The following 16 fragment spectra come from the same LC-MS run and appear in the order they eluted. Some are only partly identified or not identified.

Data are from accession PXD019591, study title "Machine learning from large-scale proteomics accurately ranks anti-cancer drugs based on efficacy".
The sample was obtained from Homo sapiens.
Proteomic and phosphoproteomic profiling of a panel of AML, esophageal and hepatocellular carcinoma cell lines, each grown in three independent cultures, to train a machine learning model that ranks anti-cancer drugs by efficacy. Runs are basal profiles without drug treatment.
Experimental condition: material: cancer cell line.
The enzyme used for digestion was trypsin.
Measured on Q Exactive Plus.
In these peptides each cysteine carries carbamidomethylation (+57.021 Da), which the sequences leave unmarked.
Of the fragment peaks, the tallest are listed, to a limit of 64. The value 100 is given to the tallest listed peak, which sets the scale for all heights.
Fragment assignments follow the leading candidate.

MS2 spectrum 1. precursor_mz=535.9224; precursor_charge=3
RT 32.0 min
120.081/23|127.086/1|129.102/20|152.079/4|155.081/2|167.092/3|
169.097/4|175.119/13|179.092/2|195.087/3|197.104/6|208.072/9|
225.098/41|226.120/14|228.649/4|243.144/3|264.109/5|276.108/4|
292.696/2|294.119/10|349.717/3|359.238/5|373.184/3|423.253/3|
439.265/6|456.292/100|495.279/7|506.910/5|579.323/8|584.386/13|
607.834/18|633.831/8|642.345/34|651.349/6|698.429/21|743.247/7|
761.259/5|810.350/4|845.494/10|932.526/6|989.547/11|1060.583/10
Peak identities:
456.292 → y4
225.098 → b2
642.345 → y13-98^2
120.081 → F immonium
698.429 → y6
607.834 → y12^2
226.120 → GPA internal
584.386 → y5
175.119 → y1
989.547 → y9
1060.583 → y10
845.494 → y7
294.119 → b3-98
579.323 → y11^2
743.247 → b8-18
495.279 → y9^2
439.265 → y4-17
197.104 → a2
932.526 → y8
506.910 → y14^3
761.259 → b8
359.238 → y3
228.649 → y4^2
169.097 → PA internal
810.350 → b9-98
423.253 → y7^2
243.144 → NK internal
349.717 → y6^2
155.081 → GP internal
292.696 → y5^2
127.086 → GP-28 internal
Proposed peptide: SHS[+79.9663]GPAGSFNKPAIR
Match confidence: 98%
Next best: none in contention

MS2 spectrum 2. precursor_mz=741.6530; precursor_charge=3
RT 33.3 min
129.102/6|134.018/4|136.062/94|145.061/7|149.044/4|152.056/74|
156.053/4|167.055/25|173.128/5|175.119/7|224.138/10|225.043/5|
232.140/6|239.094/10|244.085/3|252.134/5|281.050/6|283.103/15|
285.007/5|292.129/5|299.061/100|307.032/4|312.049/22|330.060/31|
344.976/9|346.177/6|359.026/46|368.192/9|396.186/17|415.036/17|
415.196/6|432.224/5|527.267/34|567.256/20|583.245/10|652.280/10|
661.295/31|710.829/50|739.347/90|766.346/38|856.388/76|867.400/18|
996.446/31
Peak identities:
739.347 → y7
856.388 → y15^2
710.829 → y13^2
766.346 → y14-17^2
527.267 → y5
661.295 → y12^2
996.446 → y9
567.256 → y10^2
867.400 → y8
145.061 → b2
175.119 → y1
232.140 → y2
292.129 → YQ internal
Proposed peptide: SGS[+79.9663]SLYQVSTHEQPDSAHGR
Match confidence: 40%
Next best: SGSS[+79.9663]LYQVSTHEQPDSAHGR (35%); S[+79.9663]GSSLYQVSTHEQPDSAHGR (20%)
Localization is not certain.

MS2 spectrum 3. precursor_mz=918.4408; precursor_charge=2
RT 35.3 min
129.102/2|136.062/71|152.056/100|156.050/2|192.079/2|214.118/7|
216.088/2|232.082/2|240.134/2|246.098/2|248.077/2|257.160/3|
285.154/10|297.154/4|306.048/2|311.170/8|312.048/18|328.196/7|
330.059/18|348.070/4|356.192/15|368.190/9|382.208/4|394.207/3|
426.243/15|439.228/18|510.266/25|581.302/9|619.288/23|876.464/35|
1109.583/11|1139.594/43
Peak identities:
1139.594 → y12-98
876.464 → y9
510.266 → b7-18
619.288 → y12^2
426.243 → y4
356.192 → b5
285.154 → b4
581.302 → b8-18
328.196 → a5
214.118 → b3
297.154 → PAQ internal
394.207 → PAQP internal
257.160 → a4
Proposed peptide: AAAAAATAPPS[+79.9663]PGPAQPGPR
Match confidence: 90%
Next best: none in contention

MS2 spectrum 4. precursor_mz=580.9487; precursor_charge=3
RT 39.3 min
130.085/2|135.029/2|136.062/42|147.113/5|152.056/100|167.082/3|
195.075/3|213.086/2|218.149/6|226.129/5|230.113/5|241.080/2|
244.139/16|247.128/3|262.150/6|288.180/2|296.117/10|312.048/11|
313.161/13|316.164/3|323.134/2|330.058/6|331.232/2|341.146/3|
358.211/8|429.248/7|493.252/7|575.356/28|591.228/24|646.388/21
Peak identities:
575.356 → y5
591.228 → b5-18
646.388 → y6
244.139 → b2
313.161 → b3-98
296.117 → b5-18^2
358.211 → PFI internal
429.248 → y8-18^2
218.149 → y2
147.113 → y1
226.129 → b2-18
230.113 → TQ internal
316.164 → APF internal
130.085 → y1-17
331.232 → y3
288.180 → y5^2
Proposed peptide: RSS[+79.9663]PTQETQAPFIAK
Match confidence: 75%
Next best: RS[+79.9663]SPTQETQAPFIAK (15%); RSSPTQET[+79.9663]QAPFIAK (5%)
Localization is not certain.

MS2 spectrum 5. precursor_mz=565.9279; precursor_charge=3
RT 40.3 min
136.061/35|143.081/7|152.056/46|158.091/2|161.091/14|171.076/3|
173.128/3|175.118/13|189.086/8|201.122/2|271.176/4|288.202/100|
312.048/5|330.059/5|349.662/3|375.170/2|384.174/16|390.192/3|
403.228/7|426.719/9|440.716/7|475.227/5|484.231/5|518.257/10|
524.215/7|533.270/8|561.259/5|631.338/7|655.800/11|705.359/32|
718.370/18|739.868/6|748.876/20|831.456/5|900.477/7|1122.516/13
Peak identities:
288.202 → y2
705.359 → y12-98^2
748.876 → y13-98^2
718.370 → y6
384.174 → b7-98^2
161.091 → a2
175.118 → y1
655.800 → b12-98^2
518.257 → y4
189.086 → b2
533.270 → precursor-98^3
403.228 → y3
631.338 → y5
524.215 → b9-18^2
900.477 → y8-98
440.716 → b8-98^2
831.456 → y7
561.259 → b5
484.231 → b9-98^2
271.176 → y2-17
173.128 → LS-28 internal
171.076 → b2-18
349.662 → b6^2
201.122 → LS internal
158.091 → y1-17
Proposed peptide: TSTDRHS[+79.9663]LSLDDIR
Match confidence: 98%
Next best: none in contention

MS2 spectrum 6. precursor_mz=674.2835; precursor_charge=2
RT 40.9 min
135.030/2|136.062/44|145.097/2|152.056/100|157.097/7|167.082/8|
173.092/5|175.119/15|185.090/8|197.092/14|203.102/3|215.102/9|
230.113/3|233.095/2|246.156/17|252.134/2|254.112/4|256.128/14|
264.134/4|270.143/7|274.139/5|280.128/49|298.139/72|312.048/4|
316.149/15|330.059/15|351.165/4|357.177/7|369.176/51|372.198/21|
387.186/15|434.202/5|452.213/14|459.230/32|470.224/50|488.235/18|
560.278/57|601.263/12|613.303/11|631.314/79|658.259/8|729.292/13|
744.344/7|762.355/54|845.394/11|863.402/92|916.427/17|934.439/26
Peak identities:
863.402 → y9-98
631.314 → y7-98
298.139 → b3-18
560.278 → y6-98
762.355 → y8-98
369.176 → b4-18
470.224 → b5-18
459.230 → y5-98
934.439 → y10-98
372.198 → y4-98
488.235 → b5
246.156 → y2
175.119 → y1
387.186 → b4
316.149 → b3
256.128 → TTA-18 internal
197.092 → b2-18
729.292 → y7
601.263 → b6-18
215.102 → b2
658.259 → y6
185.090 → TT-18 internal
274.139 → TTA internal
173.092 → TA internal
203.102 → TT internal
145.097 → TA-28 internal
233.095 → TM internal
Proposed peptide: [+42.0106]-ATTATMATSGS[+79.9663]AR
Match confidence: 85%
Next best: [+42.0106]-ATTATMATS[+79.9663]GSAR (10%)
Localization is not certain.

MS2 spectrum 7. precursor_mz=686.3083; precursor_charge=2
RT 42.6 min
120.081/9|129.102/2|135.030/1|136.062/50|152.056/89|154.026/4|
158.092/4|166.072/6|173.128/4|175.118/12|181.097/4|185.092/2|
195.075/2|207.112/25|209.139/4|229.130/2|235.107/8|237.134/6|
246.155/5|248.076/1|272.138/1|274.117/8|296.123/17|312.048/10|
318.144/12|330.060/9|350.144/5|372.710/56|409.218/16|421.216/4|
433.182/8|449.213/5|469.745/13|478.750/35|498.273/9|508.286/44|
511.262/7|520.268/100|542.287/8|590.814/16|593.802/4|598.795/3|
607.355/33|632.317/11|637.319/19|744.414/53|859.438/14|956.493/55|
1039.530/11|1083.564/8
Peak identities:
520.268 → y9-98^2
372.710 → y6^2
956.493 → y8
744.414 → y6
508.286 → y4
478.750 → y8^2
607.355 → y5
207.112 → a2
637.319 → precursor-98^2
409.218 → y3
859.438 → y7
469.745 → y8-18^2
175.118 → y1
318.144 → b3-98
1039.530 → y9-98
120.081 → F immonium
235.107 → b2
237.134 → HV internal
350.144 → PDH internal
246.155 → y2
449.213 → PDHV internal
421.216 → y7-18^2
593.802 → y10-98^2
158.092 → y1-17
209.139 → HV-28 internal
229.130 → y2-17
Proposed peptide: SFT[+79.9663]PDHVVYAR
Match confidence: 99%
Next best: none in contention

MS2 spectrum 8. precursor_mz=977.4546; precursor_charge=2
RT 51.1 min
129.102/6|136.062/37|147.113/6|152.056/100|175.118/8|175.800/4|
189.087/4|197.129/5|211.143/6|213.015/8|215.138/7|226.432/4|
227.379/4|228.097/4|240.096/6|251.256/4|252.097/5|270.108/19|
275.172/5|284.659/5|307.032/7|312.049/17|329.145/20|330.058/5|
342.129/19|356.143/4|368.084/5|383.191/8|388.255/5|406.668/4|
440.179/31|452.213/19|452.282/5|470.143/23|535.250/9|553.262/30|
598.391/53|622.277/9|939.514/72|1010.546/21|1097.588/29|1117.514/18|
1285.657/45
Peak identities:
939.514 → y8
598.391 → y5
1285.657 → y12
1097.588 → y10
1010.546 → y9
329.145 → b4-98
342.129 → PDE internal
129.102 → y1-18
147.113 → y1
368.084 → S[+79.9663]AE internal
388.255 → y3
275.172 → y2
189.087 → b2
Proposed peptide: TSS[+79.9663]AELSTSAPDEPLLQK
Match confidence: 85%
Next best: T[+79.9663]SSAELSTSAPDEPLLQK (10%)
Localization is not certain.

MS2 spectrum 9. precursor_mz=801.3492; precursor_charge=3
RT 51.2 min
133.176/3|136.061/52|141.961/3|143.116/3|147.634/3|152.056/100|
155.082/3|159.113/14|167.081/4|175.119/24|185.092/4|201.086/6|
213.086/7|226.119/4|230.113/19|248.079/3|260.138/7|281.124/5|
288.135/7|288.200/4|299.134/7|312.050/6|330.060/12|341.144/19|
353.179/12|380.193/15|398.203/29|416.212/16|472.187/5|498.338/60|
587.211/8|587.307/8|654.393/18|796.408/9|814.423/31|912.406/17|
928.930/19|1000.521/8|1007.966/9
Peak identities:
498.338 → y4
814.423 → y7-98
398.203 → b4-18
175.119 → y1
341.144 → PDQ internal
230.113 → b2
654.393 → y6-98
912.406 → y7
416.212 → b4
587.211 → PDQMD internal
1000.521 → y9-98
213.086 → b2-17
299.134 → b3-18
472.187 → PDQM internal
288.200 → y2
Proposed peptide: QTSVPDQMDNTSSVCSS[+79.9663]PLIR
Match confidence: 80%
Next best: QTSVPDQMDNTSSVCS[+79.9663]SPLIR (10%)
Localization is not certain.

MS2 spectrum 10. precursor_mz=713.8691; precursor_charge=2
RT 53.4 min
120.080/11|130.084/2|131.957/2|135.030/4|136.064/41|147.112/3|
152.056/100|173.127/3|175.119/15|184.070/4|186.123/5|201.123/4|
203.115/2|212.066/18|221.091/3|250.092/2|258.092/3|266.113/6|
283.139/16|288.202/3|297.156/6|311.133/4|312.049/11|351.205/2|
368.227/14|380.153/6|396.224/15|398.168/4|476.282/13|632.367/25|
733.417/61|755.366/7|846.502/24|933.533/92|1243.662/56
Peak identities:
933.533 → y9
733.417 → y7
632.367 → y6
846.502 → y8
175.119 → y1
396.224 → b4-98
476.282 → y4
297.156 → b3-98
201.123 → SL internal
288.202 → y2
173.127 → SL-28 internal
Proposed peptide: LS[+79.9663]NVSLTGVSTIR
Match confidence: 99%
Next best: none in contention

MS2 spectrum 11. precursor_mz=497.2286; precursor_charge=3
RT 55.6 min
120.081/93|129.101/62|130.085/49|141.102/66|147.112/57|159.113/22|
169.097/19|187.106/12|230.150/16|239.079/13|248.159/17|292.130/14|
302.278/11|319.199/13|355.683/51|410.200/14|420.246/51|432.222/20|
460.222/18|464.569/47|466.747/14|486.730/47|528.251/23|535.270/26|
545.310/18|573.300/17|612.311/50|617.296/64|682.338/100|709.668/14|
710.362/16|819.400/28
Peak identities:
682.338 → y6
120.081 → F immonium
129.101 → y1-18
147.112 → y1
420.246 → y4
355.683 → b7-98^2
612.311 → y11^2
130.085 → y1-17
464.569 → precursor-98^3
486.730 → b9-98^2
819.400 → y7
535.270 → y5
159.113 → VS-28 internal
169.097 → b2-98
460.222 → b5-98
248.159 → y2
573.300 → b6-98
230.150 → y2-18
710.362 → b7-98
466.747 → y8^2
292.130 → SGF internal
410.200 → y7^2
319.199 → y3
239.079 → a2
187.106 → VS internal
Proposed peptide: S[+79.9663]VSGFLHFDTATK
Match confidence: 95%
Next best: none in contention

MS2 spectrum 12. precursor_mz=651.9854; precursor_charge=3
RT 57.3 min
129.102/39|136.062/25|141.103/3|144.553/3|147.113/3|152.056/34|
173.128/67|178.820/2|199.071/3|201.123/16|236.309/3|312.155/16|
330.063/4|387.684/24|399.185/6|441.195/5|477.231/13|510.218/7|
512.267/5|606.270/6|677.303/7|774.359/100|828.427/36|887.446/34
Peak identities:
774.359 → y7
173.128 → a2
129.102 → y1-18
828.427 → y15-98^2
887.446 → y8
387.684 → y7^2
201.123 → b2
477.231 → y4
677.303 → y6
399.185 → b4-98
606.270 → y5
512.267 → b5-98
147.113 → y1
Proposed peptide: SLS[+79.9663]ELESLKLPAESNEK
Match confidence: 75%
Next best: SLSELES[+79.9663]LKLPAESNEK (25%)
Localization is not certain.

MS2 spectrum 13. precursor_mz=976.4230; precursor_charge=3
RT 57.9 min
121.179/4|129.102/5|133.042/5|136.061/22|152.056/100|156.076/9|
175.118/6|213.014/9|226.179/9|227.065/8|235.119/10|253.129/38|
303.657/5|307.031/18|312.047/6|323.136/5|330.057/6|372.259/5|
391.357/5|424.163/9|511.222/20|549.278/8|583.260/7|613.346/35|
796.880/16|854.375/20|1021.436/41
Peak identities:
1021.436 → y9
253.129 → y2
511.222 → y9^2
235.119 → y2-18
156.076 → y1
583.260 → y5
133.042 → C(cam) immonium
Proposed peptide: LSCLFAGPHSTLT[+79.9663]PPCSPPEDGLCPH
Match confidence: 25%
Next best: LSCLFAGPHSTLTPPCS[+79.9663]PPEDGLCPH (20%); LSCLFAGPHS[+79.9663]TLTPPCSPPEDGLCPH (5%); LS[+79.9663]CLFAGPHSTLTPPCSPPEDGLCPH (5%)
Localization is not certain.

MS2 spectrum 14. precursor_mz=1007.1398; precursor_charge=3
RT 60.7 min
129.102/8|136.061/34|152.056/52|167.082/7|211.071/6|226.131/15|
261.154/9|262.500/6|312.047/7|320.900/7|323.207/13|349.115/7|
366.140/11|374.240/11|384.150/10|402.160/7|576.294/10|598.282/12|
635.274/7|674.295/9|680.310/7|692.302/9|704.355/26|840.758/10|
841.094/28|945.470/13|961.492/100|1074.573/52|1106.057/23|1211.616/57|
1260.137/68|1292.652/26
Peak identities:
961.492 → y9
1074.573 → y10
704.355 → y6
1292.652 → y12
945.470 → y18^2
323.207 → PPK internal
598.282 → PGSQLD internal
374.240 → y3
576.294 → y5
261.154 → y2
129.102 → y1-18
402.160 → b5-98
Proposed peptide: TGSSS[+79.9663]PPGGPPKPGSQLDSMLGSLQSDLNK
Match confidence: 60%
Next best: TGSS[+79.9663]SPPGGPPKPGSQLDSMLGSLQSDLNK (15%); TGS[+79.9663]SSPPGGPPKPGSQLDSMLGSLQSDLNK (10%); T[+79.9663]GSSSPPGGPPKPGSQLDSMLGSLQSDLNK (5%)
Localization is not certain.

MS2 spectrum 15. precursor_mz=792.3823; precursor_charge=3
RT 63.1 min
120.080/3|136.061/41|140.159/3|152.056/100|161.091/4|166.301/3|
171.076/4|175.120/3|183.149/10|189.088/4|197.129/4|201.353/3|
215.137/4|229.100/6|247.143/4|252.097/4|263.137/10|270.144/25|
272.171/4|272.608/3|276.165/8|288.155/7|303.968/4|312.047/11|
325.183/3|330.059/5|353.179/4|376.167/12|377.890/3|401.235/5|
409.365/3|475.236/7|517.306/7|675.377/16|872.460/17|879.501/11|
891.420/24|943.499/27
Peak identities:
943.499 → y9-98
270.144 → b3-18
872.460 → y8-98
675.377 → y6
376.167 → PMF internal
276.165 → y2
288.155 → b3
517.306 → y4
475.236 → PMFV internal
401.235 → b4
171.076 → b2-18
161.091 → a2
189.088 → b2
175.120 → y1
120.080 → F immonium
Proposed peptide: STVLTPMFVETQAS[+79.9663]QGTLQTR
Match confidence: 90%
Next best: none in contention

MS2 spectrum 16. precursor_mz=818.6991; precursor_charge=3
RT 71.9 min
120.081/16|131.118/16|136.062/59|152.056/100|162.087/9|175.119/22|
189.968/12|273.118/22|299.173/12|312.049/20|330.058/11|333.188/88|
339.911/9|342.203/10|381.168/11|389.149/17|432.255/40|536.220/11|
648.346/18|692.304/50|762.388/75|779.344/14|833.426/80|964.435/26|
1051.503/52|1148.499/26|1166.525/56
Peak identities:
333.188 → y3
833.426 → y8-98
762.388 → y7-98
1166.525 → y11-98
1051.503 → y10-98
692.304 → b6
432.255 → y4
964.435 → b9
175.119 → y1
273.118 → SGQ internal
648.346 → y6-98
389.149 → b3
120.081 → F immonium
779.344 → b7
299.173 → GQL internal
536.220 → b4
342.203 → LID internal
Proposed peptide: LCDFGVSGQLIDSMANS[+79.9663]FVGTR
Match confidence: 99%
Next best: none in contention